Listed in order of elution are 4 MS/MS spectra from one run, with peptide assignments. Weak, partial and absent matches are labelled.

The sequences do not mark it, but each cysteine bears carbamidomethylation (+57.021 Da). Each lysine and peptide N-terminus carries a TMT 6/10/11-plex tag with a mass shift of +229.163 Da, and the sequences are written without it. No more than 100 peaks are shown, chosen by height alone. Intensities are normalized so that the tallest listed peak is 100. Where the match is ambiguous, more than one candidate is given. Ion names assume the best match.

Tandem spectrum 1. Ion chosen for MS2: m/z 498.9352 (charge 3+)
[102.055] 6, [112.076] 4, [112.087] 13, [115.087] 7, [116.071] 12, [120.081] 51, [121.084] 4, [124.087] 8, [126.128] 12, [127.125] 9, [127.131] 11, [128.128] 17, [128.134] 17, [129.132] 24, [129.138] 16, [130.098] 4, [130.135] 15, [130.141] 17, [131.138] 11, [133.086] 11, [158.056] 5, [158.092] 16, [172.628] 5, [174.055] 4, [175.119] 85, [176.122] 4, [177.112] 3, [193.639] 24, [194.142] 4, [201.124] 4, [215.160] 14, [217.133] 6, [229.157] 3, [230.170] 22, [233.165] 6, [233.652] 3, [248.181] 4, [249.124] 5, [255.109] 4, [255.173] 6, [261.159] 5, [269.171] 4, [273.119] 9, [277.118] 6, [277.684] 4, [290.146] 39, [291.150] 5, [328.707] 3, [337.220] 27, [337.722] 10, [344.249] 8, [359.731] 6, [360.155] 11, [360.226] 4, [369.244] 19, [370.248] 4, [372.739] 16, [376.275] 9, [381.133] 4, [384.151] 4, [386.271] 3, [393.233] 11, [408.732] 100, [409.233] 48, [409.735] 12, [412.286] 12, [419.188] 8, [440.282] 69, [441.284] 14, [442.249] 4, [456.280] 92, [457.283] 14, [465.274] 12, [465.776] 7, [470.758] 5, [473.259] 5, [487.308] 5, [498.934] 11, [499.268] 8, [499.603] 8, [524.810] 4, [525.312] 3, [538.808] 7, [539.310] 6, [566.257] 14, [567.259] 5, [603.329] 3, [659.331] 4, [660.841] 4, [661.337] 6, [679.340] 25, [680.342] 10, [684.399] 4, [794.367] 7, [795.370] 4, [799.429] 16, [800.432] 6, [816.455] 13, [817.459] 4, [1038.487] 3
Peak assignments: y1 +R at 175.119; y2 +N(deam) at 290.146; y3 +E at 419.188; y4 +F at 566.257; y5 +L at 679.340; y6 +D at 794.367; y8 +PF at 1038.487; b1 +R at 386.271; b1++ at 193.639; b2++ +A at 229.157; b3++ +P at 277.684; b5 +FD at 816.455; b5++ at 408.732; b6++ +L at 465.274; b7++ +F at 538.808; b8++ +E at 603.329; b9++ +N(deam) at 660.841; y1-NH3 at 158.092; y2-NH3 at 273.119; b2-NH3 at 440.282; b3-NH3++ at 269.171; b4-NH3 at 684.399; b5-NH3 at 799.429; prec+++ at 498.934; int. LF-CO at 233.165; int. FE-CO at 249.124; int. LF at 261.159; int. FE at 277.118; int. PFD at 360.155; immonium E at 102.055; immonium R-NH3 at 112.087; immonium F at 120.081; whole tag at 230.170; reporter at 126.128; reporter at 127.125; reporter at 127.131; reporter at 128.128; reporter at 128.134; reporter at 129.132; reporter at 129.138; reporter at 130.135; reporter at 130.141; reporter at 131.138; immonium F isotope at 121.084; y1 isotope at 176.122; b1++ isotope at 194.142; y2 isotope at 291.150; b5++ isotope at 409.233; b5++ 2nd isotope at 409.735; b2-NH3 isotope at 441.284; b6++ isotope at 465.776; prec+++ isotope at 499.268; prec+++ 2nd isotope at 499.603; b7++ isotope at 539.310; y4 isotope at 567.259; y5 isotope at 680.342; y6 isotope at 795.370; b5-NH3 isotope at 800.432; b5 isotope at 817.459
Peptide: RAPFDLFEN(deam)R (99%)
Taxon: Mus musculus
Residues the ladder does not order: none

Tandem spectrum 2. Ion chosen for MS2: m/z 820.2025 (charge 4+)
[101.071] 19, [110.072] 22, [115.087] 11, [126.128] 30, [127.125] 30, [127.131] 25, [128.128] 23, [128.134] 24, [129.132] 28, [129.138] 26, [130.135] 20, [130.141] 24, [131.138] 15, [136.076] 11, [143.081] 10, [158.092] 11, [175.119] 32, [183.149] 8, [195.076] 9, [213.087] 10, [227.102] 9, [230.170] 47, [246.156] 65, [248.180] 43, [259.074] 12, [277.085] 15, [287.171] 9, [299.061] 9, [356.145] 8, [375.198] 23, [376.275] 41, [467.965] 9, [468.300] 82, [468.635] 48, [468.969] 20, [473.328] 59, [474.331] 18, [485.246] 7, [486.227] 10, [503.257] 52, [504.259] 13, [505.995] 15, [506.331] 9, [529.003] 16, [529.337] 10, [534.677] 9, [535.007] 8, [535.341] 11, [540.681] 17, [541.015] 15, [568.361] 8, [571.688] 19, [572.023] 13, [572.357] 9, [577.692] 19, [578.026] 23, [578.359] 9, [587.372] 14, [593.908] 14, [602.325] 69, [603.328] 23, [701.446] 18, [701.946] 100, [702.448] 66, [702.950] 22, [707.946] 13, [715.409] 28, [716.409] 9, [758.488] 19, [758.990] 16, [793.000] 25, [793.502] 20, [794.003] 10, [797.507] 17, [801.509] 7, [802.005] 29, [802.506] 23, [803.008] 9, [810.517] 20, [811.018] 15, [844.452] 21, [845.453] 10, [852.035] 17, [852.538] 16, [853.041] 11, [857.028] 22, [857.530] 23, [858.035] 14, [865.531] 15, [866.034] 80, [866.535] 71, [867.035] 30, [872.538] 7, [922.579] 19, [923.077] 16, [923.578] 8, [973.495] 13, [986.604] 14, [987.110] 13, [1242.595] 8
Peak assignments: no assignments
Peptide: no peptide assigned

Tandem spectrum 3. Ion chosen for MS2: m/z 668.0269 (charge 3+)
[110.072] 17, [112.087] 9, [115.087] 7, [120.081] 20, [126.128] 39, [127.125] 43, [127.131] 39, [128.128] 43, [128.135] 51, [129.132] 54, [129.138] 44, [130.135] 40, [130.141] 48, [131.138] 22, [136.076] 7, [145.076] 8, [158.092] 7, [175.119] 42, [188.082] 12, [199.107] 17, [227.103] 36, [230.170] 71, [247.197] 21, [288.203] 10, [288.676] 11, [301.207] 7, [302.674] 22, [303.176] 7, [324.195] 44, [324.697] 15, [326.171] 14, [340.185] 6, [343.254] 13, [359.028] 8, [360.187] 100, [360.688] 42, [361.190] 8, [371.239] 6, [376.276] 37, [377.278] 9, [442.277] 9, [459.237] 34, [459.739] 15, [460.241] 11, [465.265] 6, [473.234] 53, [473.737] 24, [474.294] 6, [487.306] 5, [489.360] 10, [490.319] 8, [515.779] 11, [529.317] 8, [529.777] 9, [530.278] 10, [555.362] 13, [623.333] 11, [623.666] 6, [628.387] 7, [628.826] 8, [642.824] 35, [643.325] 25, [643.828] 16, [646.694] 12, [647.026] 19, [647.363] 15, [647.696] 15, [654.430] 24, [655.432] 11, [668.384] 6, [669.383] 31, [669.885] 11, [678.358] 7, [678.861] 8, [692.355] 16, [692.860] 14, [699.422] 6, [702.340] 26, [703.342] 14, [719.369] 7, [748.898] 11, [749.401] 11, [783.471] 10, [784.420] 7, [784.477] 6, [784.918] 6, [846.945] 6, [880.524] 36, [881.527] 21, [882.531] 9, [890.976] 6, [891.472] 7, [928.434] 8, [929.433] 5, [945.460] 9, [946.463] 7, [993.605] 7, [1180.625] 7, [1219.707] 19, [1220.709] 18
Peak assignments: y1 +R at 175.119; y2 +L at 288.203; b2++ +W(diox)R at 302.674; b3 +D at 719.369; b3++ at 360.187; b5 +PE at 945.460; b5++ at 473.234; b6++ +L at 529.777; b8++ +PE at 642.824; b9++ +V at 692.355; b10++ +L at 748.898; b11++ +A at 784.420; y1-NH3 at 158.092; y3-CH4SO at 371.239; y4-CH4SO at 442.277; y5-CH4SO at 555.362; y6-CH4SO at 654.430; y7-CH4SO at 783.471; y8-CH4SO at 880.524; y9-CH4SO at 993.605; y11-CH4SO at 1219.707; b3-NH3 at 702.340; b5-NH3 at 928.434; prec-CH4SO+++ at 646.694; int. PEV at 326.171; int. PEL at 340.185; immonium R-NH3 at 112.087; whole tag at 230.170; reporter at 126.128; reporter at 127.125; reporter at 127.131; reporter at 128.128; reporter at 128.135; reporter at 129.132; reporter at 129.138; reporter at 130.135; reporter at 130.141; reporter at 131.138; b2++ isotope at 303.176; b3++ isotope at 360.688; b3++ 2nd isotope at 361.190; b5++ isotope at 473.737; b6++ isotope at 530.278; b8++ isotope at 643.325; b8++ 2nd isotope at 643.828; prec-CH4SO+++ isotope at 647.026; prec-CH4SO+++ 2nd isotope at 647.363; prec-CH4SO+++ 3rd isotope at 647.696; y6-CH4SO isotope at 655.432; b9++ isotope at 692.860; b3-NH3 isotope at 703.342; b10++ isotope at 749.401; y7-CH4SO isotope at 784.477; b11++ isotope at 784.918; y8-CH4SO isotope at 881.527; y8-CH4SO 2nd isotope at 882.531; b5-NH3 isotope at 929.433; b5 isotope at 946.463; y11-CH4SO isotope at 1220.709
Peptide: W(diox)RDPELPEVLAM(ox)LR (90%)
Taxon: Mus musculus
Residues the ladder does not order: W1-R2, P4-E5, P7-E8

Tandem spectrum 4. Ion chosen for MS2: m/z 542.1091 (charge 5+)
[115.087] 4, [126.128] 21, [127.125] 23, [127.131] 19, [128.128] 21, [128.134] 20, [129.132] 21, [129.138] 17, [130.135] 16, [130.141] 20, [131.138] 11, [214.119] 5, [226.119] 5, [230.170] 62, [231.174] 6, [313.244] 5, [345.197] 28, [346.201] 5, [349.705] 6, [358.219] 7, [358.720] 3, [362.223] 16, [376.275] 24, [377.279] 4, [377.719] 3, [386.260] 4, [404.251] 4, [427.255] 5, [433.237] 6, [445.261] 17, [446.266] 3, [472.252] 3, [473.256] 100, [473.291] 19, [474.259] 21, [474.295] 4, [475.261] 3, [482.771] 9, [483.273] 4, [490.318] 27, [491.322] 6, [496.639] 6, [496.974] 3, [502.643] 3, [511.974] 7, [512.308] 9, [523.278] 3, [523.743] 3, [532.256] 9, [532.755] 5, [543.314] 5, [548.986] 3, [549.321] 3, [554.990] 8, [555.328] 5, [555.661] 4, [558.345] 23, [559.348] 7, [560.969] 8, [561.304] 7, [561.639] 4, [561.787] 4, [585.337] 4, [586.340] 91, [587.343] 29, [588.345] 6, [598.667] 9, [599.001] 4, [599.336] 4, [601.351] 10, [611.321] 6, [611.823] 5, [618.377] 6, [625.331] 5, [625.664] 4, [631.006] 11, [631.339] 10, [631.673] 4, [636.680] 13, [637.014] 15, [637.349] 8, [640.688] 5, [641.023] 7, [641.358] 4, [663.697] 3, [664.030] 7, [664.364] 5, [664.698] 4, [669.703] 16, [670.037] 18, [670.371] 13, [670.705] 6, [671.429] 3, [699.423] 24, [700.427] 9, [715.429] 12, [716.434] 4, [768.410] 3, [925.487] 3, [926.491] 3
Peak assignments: y1 +K at 376.275; y2 +N at 490.318; y3 +Q at 618.377; y4 +P at 715.429; y4++ at 358.219; y9+++ at 523.278; y10+++ +L at 560.969; y11+++ +L at 598.667; b1 +D at 345.197; b2 +Q at 473.256; b3 +L at 586.340; b4 +I at 699.423; y2-NH3 at 473.291; y3-NH3 at 601.351; y4-NH3++ at 349.705; a2 at 445.261; a3 at 558.345; a4 at 671.429; int. PQ at 226.119; whole tag at 230.170; reporter at 126.128; reporter at 127.125; reporter at 127.131; reporter at 128.128; reporter at 128.134; reporter at 129.132; reporter at 129.138; reporter at 130.135; reporter at 130.141; reporter at 131.138; whole tag isotope at 231.174; b1 isotope at 346.201; y4++ isotope at 358.720; y1 isotope at 377.279; a2 isotope at 446.266; b2 isotope at 474.259; y2-NH3 isotope at 474.295; b2 2nd isotope at 475.261; y2 isotope at 491.322; a3 isotope at 559.348; y10+++ isotope at 561.304; y10+++ 2nd isotope at 561.639; b3 isotope at 587.343; b3 2nd isotope at 588.345; y11+++ isotope at 599.001; y11+++ 2nd isotope at 599.336; b4 isotope at 700.427; y4 isotope at 716.434
Peptide: DQLIVDLLKEEQAPQNK + a potassium ion in place of a proton (+37.956 Da) (site open) (90%)
Taxon: Mus musculus

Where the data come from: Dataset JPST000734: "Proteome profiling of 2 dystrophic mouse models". Organism: Mus musculus. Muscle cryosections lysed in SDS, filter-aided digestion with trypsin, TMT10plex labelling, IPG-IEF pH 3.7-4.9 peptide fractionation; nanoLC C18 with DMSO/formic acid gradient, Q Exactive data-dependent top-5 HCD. Digest: trypsin. Mass spectrometer Q Exactive, fragmentation HCD.